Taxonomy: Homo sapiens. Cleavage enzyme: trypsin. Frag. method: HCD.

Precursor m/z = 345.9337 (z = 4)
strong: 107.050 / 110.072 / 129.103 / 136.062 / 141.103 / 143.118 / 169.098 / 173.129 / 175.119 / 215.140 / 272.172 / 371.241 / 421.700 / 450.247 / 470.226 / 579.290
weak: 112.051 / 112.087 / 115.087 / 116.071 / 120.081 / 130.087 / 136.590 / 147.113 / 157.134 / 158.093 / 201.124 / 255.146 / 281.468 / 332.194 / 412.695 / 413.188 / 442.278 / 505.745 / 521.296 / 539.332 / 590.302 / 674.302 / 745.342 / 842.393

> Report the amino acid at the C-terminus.
The residue is arginine (R).

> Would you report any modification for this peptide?
No modification to report.

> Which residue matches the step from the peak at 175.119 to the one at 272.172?
The two peaks differ by 97.053; this matches proline (P), residue mass 97.053.

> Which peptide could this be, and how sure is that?
PALGNHHDPAVPR
Confidence in the match: 99%

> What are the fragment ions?
H immonium	110.072
R-NH3 immonium	112.087
y2++	136.590
a2	141.103
y1-NH3	158.093
b2	169.098
y1	175.119
y2-NH3	255.146
y2	272.172
b8+++	281.468
y3	371.241
b8-H2O++	412.695
b8-NH3++	413.188
b8++	421.700
y4	442.278
b9++	470.226
b10++	505.745
y5	539.332
b6	590.302
b8	842.393

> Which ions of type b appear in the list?
b2, b6, b8, b9 and b10.